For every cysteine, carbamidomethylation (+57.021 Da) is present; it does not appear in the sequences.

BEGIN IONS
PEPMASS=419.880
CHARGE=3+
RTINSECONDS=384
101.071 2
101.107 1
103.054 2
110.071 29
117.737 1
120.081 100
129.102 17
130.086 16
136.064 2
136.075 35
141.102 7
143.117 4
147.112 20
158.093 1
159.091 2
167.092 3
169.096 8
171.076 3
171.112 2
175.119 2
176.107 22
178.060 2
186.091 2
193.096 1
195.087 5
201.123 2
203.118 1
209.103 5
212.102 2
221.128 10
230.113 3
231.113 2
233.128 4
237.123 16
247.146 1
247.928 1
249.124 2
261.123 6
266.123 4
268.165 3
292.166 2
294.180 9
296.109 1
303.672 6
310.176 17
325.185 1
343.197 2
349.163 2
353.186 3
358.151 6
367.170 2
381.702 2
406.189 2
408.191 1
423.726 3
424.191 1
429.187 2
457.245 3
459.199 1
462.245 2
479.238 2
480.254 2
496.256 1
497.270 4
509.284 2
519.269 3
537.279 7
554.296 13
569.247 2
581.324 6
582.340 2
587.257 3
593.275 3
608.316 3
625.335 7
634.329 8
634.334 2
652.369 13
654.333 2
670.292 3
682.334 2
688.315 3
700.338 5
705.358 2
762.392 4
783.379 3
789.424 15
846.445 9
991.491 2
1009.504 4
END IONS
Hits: {"FTYGHAGTIYK": 0.99}
Modified residues: none
Formula: C60H84N14O16
Monoisotopic mass: 1256.6190 Da
Explained intensity: 61%
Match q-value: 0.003
Measured neutral mass: 1256.618 Da
Order taken from the database: F1-T2, G7-I9
Assignments: 101.107 K immonium, 110.071 H immonium, 120.081 F immonium, 129.102 y1-18, 130.086 y1-17, 136.075 Y immonium, 147.112 y1, 167.092 int(GH-28), 195.087 int(GH), 209.103 int(HA), 212.102 int(AGT-18), 221.128 a2, 230.113 int(AGT), 231.113 b2-18, 249.124 b2, 266.123 int(GHA), 292.166 y2-18, 310.176 y2, 343.197 int(AGTI), 358.151 int(YGH), 367.170 int(HAGT), 423.726 y8^2, 429.187 int(YGHA), 459.199 int(TYGH), 496.256 y9-18^2, 581.324 y5, 652.369 y6, 789.424 y7, 846.445 y8, 991.491 y9-18, 1009.504 y9

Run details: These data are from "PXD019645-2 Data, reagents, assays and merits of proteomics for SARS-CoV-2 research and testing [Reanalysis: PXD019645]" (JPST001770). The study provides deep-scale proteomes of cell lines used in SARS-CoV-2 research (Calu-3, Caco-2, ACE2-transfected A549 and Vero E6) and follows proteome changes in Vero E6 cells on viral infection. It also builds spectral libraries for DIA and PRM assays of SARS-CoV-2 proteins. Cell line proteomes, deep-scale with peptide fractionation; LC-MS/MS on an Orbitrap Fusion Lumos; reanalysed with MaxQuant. The peptides come from proteins digested with trypsin. The mass spectrometer was Orbitrap Fusion Lumos.